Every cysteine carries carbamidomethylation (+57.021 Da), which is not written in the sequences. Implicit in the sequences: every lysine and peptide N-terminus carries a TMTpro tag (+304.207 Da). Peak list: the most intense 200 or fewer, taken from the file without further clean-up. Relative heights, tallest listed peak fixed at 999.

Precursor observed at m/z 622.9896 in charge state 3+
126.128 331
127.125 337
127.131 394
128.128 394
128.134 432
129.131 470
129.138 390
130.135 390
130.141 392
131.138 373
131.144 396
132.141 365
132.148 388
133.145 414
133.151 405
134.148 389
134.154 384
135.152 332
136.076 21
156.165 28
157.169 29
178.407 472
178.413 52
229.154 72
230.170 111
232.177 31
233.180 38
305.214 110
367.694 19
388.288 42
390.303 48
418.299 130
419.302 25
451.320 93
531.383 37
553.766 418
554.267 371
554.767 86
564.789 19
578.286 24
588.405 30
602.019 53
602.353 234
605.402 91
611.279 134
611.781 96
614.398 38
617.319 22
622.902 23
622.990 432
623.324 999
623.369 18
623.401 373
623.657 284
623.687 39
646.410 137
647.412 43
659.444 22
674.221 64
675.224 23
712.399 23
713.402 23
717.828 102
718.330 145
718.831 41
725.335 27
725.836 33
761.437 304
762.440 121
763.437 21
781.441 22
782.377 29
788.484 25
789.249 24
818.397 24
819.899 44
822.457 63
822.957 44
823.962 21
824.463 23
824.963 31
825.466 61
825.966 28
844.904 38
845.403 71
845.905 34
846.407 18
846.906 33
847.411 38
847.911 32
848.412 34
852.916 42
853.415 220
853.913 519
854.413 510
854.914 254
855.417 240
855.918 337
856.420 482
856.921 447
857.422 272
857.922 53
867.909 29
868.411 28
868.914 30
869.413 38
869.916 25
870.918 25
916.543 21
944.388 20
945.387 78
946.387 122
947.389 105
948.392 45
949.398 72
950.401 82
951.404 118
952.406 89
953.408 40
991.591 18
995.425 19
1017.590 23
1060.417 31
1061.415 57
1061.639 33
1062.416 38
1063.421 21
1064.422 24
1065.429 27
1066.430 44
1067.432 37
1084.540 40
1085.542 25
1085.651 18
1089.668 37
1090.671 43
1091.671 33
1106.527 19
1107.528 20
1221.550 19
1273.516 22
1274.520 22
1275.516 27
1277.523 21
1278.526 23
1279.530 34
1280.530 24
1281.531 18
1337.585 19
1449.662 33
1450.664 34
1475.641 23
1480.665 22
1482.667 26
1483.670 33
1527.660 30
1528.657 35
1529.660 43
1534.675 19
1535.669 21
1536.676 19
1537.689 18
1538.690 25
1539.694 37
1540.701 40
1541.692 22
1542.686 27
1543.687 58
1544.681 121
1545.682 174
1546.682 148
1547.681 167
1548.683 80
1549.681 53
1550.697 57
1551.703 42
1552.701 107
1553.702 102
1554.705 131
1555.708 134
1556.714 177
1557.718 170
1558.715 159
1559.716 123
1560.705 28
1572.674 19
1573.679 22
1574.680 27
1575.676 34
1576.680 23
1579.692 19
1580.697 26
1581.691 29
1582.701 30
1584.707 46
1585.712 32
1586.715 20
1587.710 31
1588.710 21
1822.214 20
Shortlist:
  ILDDWGETCK with a sodium ion in place of a proton (+21.982 Da) (unlocalised): strong, 90%
From protein: Mesencephalic astrocyte-derived neurotrophic factor (MANF, P55145)
Protein positions: 143-152
Organism: Homo sapiens
Peak assignments: tag reporter (126.128), tag reporter (127.125), tag reporter (127.131), tag reporter (128.128), tag reporter (128.134), tag reporter (129.131), tag reporter (129.138), tag reporter (130.135), tag reporter (130.141), tag reporter (131.138), tag reporter (131.144), tag reporter (132.141), tag reporter (132.148), tag reporter (133.145), tag reporter (133.151), tag reporter (134.148), tag reporter (134.154), tag reporter (135.152), whole tag (305.214), a1+ (390.303), b1+ (418.299), b1+ isotope (419.302), y1+ (451.320), b2+ (531.383), y6++ (553.766), y6++ isotope (554.267), y6++ 2nd isotope (554.767), y7++ (611.279), y7++ isotope (611.781), precursor-NH3+++ (617.319), precursor+++ (622.990), b3+ (646.410), b3+ isotope (647.412), y3+ (712.399), y9++ (725.335), y9++ isotope (725.836), b4+ (761.437), b4+ isotope (762.440), b4+ 2nd isotope (763.437), y6+ (1106.527), y6+ isotope (1107.528), y7+ (1221.550), y9+ (1449.662), y9+ isotope (1450.664)

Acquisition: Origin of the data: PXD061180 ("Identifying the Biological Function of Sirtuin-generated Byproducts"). Sample species: Homo sapiens. Sample conditions: strain: HCT116; material: cell lysate; extract: soluble fraction after 48-58 °C heat gradient; multiplexed treatments: water control, O-acetyl-ADP-ribose, ADP-ribose, nicotinamide, NAD, AMP (1 mM each). The proteins had been digested by trypsin. Setup: Orbitrap Fusion Lumos, HCD.